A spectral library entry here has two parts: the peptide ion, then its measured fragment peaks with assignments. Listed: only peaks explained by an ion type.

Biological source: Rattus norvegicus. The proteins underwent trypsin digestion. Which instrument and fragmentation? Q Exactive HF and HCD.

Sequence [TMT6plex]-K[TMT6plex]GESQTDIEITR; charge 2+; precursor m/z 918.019
102.055: 463 [imm(E)]
112.087: 52 [imm(R-17)]
158.094: 44 [y1-17]
175.119: 397 [y1]
230.171: 323 [cleaved tag]
259.143: 56 [y2-17]
276.168: 111 [y2]
389.252: 323 [y3]
518.295: 73 [y4]
559.431: 59 [a1]
587.434: 218 [b1]
602.837: 134 [b7^2]
631.378: 1000 [y5]
723.903: 152 [b9^2]
773.498: 209 [b3]
780.439: 141 [b10^2]
847.456: 61 [y7]
909.014: 306 [parent-18^2]
909.509: 501 [parent-17^2]
1062.547: 180 [y9]
1204.661: 621 [b7]
1248.610: 222 [y11]
1446.778: 167 [b9]
1642.893: 61 [b11-18]
Est. probability: 99%

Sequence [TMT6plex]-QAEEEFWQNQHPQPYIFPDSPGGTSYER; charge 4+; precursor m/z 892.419
110.072: 125 [imm(H)]
120.081: 1000 [imm(F)]
159.092: 274 [imm(W)]
175.119: 153 [y1]
185.092: 112 [int. SP]
213.087: 335 [int. PD]
226.119: 138 [int. PQ]
230.170: 141 [cleaved tag]
233.129: 162 [int. PY-28]
261.124: 107 [int. PY]
282.109: 63 [int. PDS-18]
300.119: 351 [int. PDS]
358.229: 77 [b1]
360.154: 64 [int. FPD]
374.208: 86 [int. PYI]
433.704: 430 [y8^2]
468.215: 104 [y9-18^2]
477.221: 106 [y9^2]
486.236: 75 [int. PQPY]
554.258: 80 [y4]
558.310: 81 [b3]
574.256: 134 [y11-18^2]
583.260: 395 [y11^2]
599.321: 62 [int. PQPYI]
655.303: 63 [y5]
656.796: 169 [y12^2]
687.350: 112 [b4]
712.326: 132 [y6]
769.348: 385 [y7]
816.395: 275 [b5]
828.888: 139 [b11^2]
866.401: 840 [y8]
932.934: 78 [b13-17^2]
941.443: 627 [b13^2]
953.434: 437 [y9]
963.463: 328 [b6]
1068.462: 214 [y10]
1071.501: 497 [b15^2]
1128.047: 531 [b16^2]
1147.505: 94 [y11-18]
1149.542: 102 [b7]
1165.515: 819 [y11]
1201.583: 343 [b17^2]
1277.605: 61 [b8]
1312.585: 110 [y12]
1519.708: 73 [b10]
1656.764: 137 [b11]
Est. probability: 99%